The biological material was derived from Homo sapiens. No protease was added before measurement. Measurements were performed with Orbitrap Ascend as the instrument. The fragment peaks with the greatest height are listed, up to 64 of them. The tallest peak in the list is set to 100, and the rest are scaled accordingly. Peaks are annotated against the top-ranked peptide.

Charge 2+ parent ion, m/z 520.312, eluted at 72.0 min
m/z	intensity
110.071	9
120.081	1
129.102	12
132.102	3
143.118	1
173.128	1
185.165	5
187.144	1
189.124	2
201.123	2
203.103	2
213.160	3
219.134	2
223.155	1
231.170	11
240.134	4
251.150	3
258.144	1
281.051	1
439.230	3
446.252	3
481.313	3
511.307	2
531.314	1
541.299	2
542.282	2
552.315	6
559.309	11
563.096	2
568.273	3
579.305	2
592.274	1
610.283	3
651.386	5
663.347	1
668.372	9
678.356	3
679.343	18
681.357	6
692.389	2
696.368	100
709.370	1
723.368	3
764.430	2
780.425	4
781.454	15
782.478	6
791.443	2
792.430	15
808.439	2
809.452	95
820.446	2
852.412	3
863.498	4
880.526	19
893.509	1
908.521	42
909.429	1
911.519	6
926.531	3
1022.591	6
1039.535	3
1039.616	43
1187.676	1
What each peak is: 110.071 (immonium H), 132.102 (y(1)), 213.160 (y(2)-H2O), 223.155 (int. LH-CO), 231.170 (y(2)), 240.134 (b(2)-H2O), 251.150 (int. LH), 258.144 (b(2)), 439.230 (int. STLH), 446.252 (b(8)-NH3^2), 481.313 (y(4)), 511.307 (precursor-H2O^2), 531.314 (a(5)), 541.299 (b(5)-H2O), 542.282 (b(5)-NH3), 559.309 (b(5)), 668.372 (a(6)), 678.356 (b(6)-H2O), 679.343 (b(6)-NH3), 696.368 (b(6)), 781.454 (a(7)), 782.478 (y(7)), 791.443 (b(7)-H2O), 792.430 (b(7)-NH3), 809.452 (b(7)), 880.526 (a(8)), 893.509 (y(8)-H2O), 908.521 (b(8)), 911.519 (y(8)), 1039.616 (precursor)
Sequence: KESTLHLVL
Est. probability: 99%
Monoisotopic mass: 1038.6073 Da | Intensity explained: 82% | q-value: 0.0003